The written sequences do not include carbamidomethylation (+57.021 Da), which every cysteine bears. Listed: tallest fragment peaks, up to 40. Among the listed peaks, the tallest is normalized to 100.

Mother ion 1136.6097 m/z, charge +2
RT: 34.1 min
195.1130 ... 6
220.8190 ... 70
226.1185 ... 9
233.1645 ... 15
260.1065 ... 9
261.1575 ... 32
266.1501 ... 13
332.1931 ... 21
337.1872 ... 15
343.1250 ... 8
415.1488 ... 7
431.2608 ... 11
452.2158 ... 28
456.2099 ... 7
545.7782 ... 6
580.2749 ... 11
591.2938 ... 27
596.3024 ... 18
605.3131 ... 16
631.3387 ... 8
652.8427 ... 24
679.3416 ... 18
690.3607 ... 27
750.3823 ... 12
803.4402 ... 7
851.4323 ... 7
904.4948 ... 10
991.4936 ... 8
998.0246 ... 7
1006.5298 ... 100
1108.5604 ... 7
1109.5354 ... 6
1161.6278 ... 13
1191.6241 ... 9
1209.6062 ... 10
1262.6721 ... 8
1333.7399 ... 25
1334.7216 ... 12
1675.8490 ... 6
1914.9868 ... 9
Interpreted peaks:
195.1130	internal-PP
233.1645	a2
260.1065	internal-VC
261.1575	b2
266.1501	internal-PPA
332.1931	y3
337.1872	internal-PPAA
431.2608	y4
452.2158	internal-PPAAD
580.2749	internal-PPAADQ
591.2938	y5
690.3607	y6
803.4402	y7
904.4948	y8
998.0246	y20-NH3(2+)
1006.5298	y20(2+)
1161.6278	y11
1262.6721	y12
1333.7399	y13
1675.8490	y16
1914.9868	y19
Top candidate: IFPPAADQVATGTVTIVCVANK, very strong, 99%
Monoisotopic mass: 2271.1933 Da; Order taken from the database: I1-F2, P4-A6, D7-V9, G12-V14, A20-K22

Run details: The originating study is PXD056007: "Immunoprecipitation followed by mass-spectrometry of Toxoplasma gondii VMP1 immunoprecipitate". Sample species: Toxoplasma gondii RH. Conditions of this sample: strain: RH TIR1; material: tachyzoites grown in human foreskin fibroblasts; genotype: VMP1 auxin-inducible degron, HA-tagged; treatment: no auxin (IAA); time: 48 h post-infection; extract: anti-HA immunoprecipitate. Digestion protease: trypsin. Precursors were fragmented using HCD; instrument: Q Exactive HF.